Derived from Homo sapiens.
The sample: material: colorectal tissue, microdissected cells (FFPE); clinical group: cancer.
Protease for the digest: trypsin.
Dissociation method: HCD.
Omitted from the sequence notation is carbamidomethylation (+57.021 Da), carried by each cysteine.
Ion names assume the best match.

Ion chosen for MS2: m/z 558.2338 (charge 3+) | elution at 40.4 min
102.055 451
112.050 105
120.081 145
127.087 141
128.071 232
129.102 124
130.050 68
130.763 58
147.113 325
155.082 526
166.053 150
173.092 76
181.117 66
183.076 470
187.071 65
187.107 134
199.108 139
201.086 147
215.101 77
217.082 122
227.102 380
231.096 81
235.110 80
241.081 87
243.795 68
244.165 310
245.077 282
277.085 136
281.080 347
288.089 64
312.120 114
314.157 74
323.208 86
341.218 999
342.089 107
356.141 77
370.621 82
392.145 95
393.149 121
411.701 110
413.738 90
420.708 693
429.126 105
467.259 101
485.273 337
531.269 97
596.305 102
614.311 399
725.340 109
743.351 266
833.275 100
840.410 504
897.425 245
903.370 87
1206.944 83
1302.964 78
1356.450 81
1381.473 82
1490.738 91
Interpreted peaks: 147.113 y1 +K, 244.165 y2 +P, 341.218 y3 +P, 485.273 y5 +GS, 614.311 y6 +E, 743.351 y7 +E, 840.410 y8 +P, 420.708 y8^2+, 897.425 y9 +G, 201.086 b2 +EA, 833.275 b8, 129.102 y1-H2O, 323.208 y3-H2O, 467.259 y5-H2O, 596.305 y6-H2O, 725.340 y7-H2O, 411.701 y8-H2O^2+, 183.076 b2-H2O, 312.120 b3-H2O, 102.055 a1, 173.092 a2, 127.087 GP-CO internal, 155.082 GP internal, 187.071 EG internal, 199.108 PE-CO internal, 217.082 DT internal, 227.102 PE internal, 245.077 ED internal
Match: EAEDDDTGPEEGSPPK
Probability correct: 99%
Modifications: none; Elemental formula: C67H101N17O33; Calculated monoisotopic mass: 1671.6748 Da; Backbone bonds with an ion: 9 of 15; Residues the ladder does not order: E1-A2, E3-T7, G12-S13